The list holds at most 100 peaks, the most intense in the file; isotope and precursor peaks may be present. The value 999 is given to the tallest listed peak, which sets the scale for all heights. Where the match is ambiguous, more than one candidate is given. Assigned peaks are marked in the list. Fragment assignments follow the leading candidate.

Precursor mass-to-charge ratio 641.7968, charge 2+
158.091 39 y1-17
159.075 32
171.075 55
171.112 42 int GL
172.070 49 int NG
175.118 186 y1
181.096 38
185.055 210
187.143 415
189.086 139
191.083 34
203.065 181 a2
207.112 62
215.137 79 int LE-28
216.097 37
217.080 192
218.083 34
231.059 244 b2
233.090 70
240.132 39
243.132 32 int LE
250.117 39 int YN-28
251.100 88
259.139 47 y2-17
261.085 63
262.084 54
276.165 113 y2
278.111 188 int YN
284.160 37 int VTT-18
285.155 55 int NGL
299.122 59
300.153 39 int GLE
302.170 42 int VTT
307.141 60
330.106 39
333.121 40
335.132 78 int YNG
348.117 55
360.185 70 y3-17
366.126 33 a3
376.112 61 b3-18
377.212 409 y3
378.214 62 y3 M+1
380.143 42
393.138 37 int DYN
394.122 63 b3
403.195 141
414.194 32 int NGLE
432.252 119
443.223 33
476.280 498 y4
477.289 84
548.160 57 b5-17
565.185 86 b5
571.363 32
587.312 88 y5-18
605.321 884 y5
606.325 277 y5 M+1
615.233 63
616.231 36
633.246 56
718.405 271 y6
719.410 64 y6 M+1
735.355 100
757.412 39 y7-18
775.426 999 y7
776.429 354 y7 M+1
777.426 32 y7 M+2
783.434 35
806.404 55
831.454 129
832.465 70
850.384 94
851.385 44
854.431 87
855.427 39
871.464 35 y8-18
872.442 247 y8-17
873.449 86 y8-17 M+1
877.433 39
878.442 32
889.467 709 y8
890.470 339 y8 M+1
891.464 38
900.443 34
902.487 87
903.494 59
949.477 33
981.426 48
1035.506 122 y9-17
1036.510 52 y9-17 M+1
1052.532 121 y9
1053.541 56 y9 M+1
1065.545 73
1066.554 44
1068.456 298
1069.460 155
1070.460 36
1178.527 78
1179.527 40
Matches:
- DDYNGLEVTTR (0.99)
Modifications: none
Molecular formula: C53H83N15O22
Precursor error: -3.6 ppm
Share of listed intensity explained: 65%
Cleavages seen: 9 of 10
Precursor neutral mass: 1281.579 Da
Order not fixed by the main ion series: none

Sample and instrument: Cleaved with trypsin. The peptides were measured on Q Exactive.